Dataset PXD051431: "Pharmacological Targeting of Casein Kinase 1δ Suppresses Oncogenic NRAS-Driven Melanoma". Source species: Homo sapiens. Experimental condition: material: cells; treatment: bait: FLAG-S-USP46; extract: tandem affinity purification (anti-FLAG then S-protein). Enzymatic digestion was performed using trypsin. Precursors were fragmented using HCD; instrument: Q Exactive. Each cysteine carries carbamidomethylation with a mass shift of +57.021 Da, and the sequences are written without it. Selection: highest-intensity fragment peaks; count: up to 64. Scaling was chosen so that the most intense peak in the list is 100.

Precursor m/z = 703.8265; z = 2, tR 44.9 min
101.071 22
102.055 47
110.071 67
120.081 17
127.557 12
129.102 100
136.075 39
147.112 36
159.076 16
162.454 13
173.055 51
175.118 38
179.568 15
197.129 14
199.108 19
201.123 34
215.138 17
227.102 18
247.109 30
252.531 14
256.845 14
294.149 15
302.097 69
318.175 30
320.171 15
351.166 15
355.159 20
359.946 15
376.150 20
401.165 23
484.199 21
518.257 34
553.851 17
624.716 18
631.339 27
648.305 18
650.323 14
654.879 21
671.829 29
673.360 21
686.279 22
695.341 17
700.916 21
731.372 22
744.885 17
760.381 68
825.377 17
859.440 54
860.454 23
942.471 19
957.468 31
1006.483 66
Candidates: {"GDEVM(ox)VELAENGK": 0.99}
Chemical formula: C57H95N15O24S
Calculated mass: 1405.6395 Da
Error: -0.8 ppm
Matched intensity: 43%
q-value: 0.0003
Precursor neutral mass: 1405.638 Da
Order not shown by the fragments: G1-D2, M5-V6, A9-E10, N11-G12
Labelled peaks:
m/z 102.055: imm(E)
m/z 129.102: y1-H2O+
m/z 147.112: y1+
m/z 173.055: b2+
m/z 302.097: b3+
m/z 318.175: y3+
m/z 376.150: internal EVM(ox)
m/z 401.165: b4+
m/z 484.199: b5-CH4SO+
m/z 518.257: y5+
m/z 631.339: y6+
m/z 671.829: p-CH4SO++
m/z 760.381: y7+
m/z 1006.483: y9+